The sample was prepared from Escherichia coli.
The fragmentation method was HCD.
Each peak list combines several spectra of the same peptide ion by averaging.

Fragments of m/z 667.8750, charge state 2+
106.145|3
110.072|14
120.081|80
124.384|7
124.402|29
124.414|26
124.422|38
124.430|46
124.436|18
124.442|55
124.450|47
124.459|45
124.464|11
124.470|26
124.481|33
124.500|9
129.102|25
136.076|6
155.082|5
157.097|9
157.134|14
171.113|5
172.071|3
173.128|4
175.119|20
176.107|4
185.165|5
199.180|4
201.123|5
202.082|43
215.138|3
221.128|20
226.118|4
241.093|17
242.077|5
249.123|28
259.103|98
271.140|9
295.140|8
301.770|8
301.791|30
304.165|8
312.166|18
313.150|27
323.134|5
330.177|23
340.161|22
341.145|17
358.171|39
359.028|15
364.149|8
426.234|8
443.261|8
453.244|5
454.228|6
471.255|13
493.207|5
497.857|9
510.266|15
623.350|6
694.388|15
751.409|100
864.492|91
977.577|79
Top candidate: SNGVIIGAISTFR
Reliability: 0.99
Theoretical neutral mass: 1333.7354 Da | Bond coverage: 9 of 12 | Protein's organism: Escherichia coli
Interpreted peaks: imm. F (120.081); int(GV-CO) (129.102); int(GV) (157.097); int(IG) (171.113); int(NG) (172.071); int(IS-CO) (173.128); y1 (175.119); int(IS) (201.123); b2 (202.082); int(TF-CO) (221.128); b3-H2O (241.093); b3-NH3 (242.077); int(TF) (249.123); b3 (259.103); int(NGV) (271.140); a4 (330.177); b4-H2O (340.161); b4-NH3 (341.145); b4 (358.171); a5 (443.261); b5-H2O (453.244); b5-NH3 (454.228); b5 (471.255); y4 (510.266); y5 (623.350); y6 (694.388); y7 (751.409); y8 (864.492); y9 (977.577)